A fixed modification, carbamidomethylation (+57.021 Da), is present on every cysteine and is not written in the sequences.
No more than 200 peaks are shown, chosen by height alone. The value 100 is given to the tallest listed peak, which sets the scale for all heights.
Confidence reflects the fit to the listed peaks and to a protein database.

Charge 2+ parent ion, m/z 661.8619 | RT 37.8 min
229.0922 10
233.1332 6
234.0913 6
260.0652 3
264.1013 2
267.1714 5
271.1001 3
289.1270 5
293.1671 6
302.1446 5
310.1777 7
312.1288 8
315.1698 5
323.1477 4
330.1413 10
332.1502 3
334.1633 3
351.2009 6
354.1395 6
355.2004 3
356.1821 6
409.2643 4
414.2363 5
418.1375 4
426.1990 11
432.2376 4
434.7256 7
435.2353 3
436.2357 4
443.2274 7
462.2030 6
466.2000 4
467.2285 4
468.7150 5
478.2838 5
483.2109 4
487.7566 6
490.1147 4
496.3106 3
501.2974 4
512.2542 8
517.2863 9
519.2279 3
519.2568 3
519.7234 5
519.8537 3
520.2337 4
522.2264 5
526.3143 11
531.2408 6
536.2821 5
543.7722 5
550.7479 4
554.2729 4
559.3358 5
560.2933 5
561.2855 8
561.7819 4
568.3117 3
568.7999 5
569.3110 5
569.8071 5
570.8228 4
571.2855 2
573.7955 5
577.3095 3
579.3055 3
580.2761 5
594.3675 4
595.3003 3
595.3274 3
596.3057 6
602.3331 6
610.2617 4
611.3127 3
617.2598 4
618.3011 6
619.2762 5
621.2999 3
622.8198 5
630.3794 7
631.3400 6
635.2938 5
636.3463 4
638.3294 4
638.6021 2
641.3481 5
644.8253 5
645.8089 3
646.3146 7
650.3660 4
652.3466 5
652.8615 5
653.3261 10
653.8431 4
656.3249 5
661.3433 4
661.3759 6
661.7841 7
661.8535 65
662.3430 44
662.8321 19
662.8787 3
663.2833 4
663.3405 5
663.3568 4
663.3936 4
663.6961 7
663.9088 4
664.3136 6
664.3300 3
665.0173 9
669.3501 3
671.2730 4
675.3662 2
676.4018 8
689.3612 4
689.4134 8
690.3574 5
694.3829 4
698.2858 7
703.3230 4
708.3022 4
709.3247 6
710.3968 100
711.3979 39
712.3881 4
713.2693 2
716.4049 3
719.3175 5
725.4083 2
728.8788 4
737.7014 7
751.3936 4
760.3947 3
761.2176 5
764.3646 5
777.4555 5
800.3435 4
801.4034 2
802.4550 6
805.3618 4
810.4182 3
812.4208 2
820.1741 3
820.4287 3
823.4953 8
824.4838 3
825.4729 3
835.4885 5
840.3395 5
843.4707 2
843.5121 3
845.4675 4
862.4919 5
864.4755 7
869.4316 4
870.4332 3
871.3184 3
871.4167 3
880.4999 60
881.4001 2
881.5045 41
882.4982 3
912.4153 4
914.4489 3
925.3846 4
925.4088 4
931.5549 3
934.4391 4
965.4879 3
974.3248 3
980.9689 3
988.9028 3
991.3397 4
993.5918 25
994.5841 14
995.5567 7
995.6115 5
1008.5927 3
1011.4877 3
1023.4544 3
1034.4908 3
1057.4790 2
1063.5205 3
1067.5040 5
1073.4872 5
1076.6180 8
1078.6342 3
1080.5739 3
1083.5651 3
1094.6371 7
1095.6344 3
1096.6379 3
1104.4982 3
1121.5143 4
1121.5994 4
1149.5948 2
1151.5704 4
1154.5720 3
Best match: NNTLGLPSLHTR
Posterior probability: 90%
Mods: none | Formula: C56H95N19O18 | Calculated mass: 1321.7102 Da | Error: -0.8 ppm | Share of listed intensity explained: 31% | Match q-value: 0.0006 | Source protein: Glycosyltransferase family 28 N-terminal domain-containing protein (XAT740_LOCUS32253, A0A815IG95) | Location: 203-214 | Precursor neutral mass: 1321.709 Da | Order not shown by the fragments: L6-P7, L9-R12
Labelled peaks:
  229.0922 b2
  302.1446 a3
  312.1288 b3-H2O
  330.1413 b3
  355.2004 internal GLPS
  426.1990 b4-NH3
  432.2376 y8-NH3^2
  435.2353 internal PSLH
  443.2274 b4
  483.2109 b5-NH3
  526.3143 y4
  536.2821 internal PSLHT
  595.3274 b6-H2O
  596.3057 b6-NH3
  652.8615 parent-H2O^2
  710.3968 b7
  711.3979 b7 M+1
  823.4953 y7
  862.4919 y8-H2O
  880.4999 y8
  881.5045 y8 M+1
  993.5918 y9
  1076.6180 y10-H2O
  1094.6371 y10
  1095.6344 y10 M+1
  1096.6379 y10 M+2

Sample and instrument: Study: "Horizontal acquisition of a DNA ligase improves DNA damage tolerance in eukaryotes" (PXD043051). The sample was sourced from Adineta vaga. Sample conditions: material: whole animal soluble protein extract. Protease: trypsin. Instrument = timsTOF Pro.